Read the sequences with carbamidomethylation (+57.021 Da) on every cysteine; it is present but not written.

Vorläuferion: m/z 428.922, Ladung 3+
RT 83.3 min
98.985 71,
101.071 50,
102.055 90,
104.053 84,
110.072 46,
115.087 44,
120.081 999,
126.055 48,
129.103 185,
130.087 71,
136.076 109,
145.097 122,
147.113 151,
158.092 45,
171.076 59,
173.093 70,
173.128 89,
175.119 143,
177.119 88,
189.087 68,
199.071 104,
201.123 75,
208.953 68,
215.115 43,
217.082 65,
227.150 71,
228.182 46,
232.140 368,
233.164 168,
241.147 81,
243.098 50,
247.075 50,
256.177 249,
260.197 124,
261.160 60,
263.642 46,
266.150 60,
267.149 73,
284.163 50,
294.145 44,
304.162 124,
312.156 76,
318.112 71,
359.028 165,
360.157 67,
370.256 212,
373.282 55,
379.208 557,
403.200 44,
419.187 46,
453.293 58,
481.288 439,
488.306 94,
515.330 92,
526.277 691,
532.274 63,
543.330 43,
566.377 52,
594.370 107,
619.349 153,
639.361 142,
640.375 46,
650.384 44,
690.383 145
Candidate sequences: {"RVPQLAMDILK via the M+1 peak": 0.90}
Formula: C57H102N16O15S; Theoretical neutral mass: 1282.7431 Da; Bonds covered: 9 of 10
Peak annotations:
98.985 71 (?),
101.071 50 (imm(Q)),
102.055 90 (?),
104.053 84 (imm(M)),
110.072 46 (?),
115.087 44 (?),
120.081 999 (b2-NH3 2+),
126.055 48 (?),
129.103 185 (y1-H2O),
130.087 71 (y1-NH3),
136.076 109 (?),
145.097 122 (?),
147.113 151 (y1),
158.092 45 (?),
171.076 59 (?),
173.093 70 (?),
173.128 89 (?),
175.119 143 (?),
177.119 88 (b3 2+),
189.087 68 (?),
199.071 104 (?),
201.123 75 (?),
208.953 68 (?),
215.115 43 (?),
217.082 65 (?),
227.150 71 (?),
228.182 46 (a2),
232.140 368 (b4-H2O 2+),
233.164 168 (?),
241.147 81 (b4 2+),
243.098 50 (?),
247.075 50 (internal-MD),
256.177 249 (b2),
260.197 124 (y2),
261.160 60 (?),
263.642 46 (?),
266.150 60 (?),
267.149 73 (?),
284.163 50 (?),
294.145 44 (?),
304.162 124 (?),
312.156 76 (?),
318.112 71 (internal-AMD),
359.028 165 (?),
360.157 67 (internal-MDI),
370.256 212 (?),
373.282 55 (y3),
379.208 557 (?),
403.200 44 (?),
419.187 46 (?),
453.293 58 (a4),
481.288 439 (b4),
488.306 94 (y4),
515.330 92 (?),
526.277 691 (?),
532.274 63 (?),
543.330 43 (?),
566.377 52 (a5),
594.370 107 (b5),
619.349 153 (y5),
639.361 142 (?),
640.375 46 (?),
650.384 44 (?),
690.383 145 (y6)

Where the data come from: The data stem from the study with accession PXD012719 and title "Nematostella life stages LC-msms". The analysed material came from Nematostella vectensis. Proteolysis: trypsin. Run on Q Exactive, fragmented with HCD.